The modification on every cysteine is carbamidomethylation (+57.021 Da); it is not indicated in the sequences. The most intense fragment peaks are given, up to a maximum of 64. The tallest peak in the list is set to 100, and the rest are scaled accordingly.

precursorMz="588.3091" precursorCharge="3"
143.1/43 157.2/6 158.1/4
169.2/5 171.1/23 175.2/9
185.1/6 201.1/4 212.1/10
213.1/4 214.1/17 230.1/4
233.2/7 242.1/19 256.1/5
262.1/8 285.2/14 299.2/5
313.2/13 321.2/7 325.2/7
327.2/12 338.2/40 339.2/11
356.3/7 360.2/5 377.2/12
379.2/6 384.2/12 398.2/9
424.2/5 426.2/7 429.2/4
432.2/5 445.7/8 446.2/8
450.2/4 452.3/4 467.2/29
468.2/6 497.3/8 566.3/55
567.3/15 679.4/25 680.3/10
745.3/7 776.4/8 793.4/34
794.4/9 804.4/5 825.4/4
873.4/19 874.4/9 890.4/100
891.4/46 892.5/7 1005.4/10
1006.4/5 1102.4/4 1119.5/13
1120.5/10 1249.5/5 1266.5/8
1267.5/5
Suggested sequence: AVAAALFNDPNLVEYR
Certainty: 99%
Next best: none found
PTMs: none
Formula: C80H123N21O24
Theoretical neutral mass: 1761.9050 Da
Explained intensity: 78%
Cleavages seen: 14 of 15
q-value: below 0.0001
Protein's organism: Trichodesmium erythraeum
Stretches of unproven order: A1-V2
Peak annotations:
mz,ion
175.2,y1
338.2,y2
467.2,y3
566.3,y4
679.4,y5
793.4,y6
890.4,y7
445.7,y7^2+
1005.4,y8
1119.5,y9
1266.5,y10
171.1,b2
242.1,b3
313.2,b4
384.2,b5
497.3,b6
873.4,b9
321.2,y2-NH3
450.2,y3-NH3
776.4,y6-NH3
1102.4,y9-NH3
1249.5,y10-NH3
143.1,a2
214.1,a3
285.2,a4
356.3,a5
468.2,y3 iso1
567.3,y4 iso1
680.3,y5 iso1
794.4,y6 iso1
874.4,b9 iso1
891.4,y7 iso1
1006.4,y8 iso1
1120.5,y9 iso1
1267.5,y10 iso1

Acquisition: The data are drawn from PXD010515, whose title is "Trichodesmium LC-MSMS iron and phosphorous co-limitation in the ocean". The material is from Trichodesmium erythraeum IMS101. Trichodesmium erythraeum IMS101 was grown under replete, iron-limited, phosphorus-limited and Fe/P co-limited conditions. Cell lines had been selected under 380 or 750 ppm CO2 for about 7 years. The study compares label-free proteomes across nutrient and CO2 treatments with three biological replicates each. Recorded for this sample: strain: IMS101. Digestion enzyme: trypsin. These spectra were measured on Orbitrap Fusion. Fragment masses are of low resolution, good to about 0.5 m/z.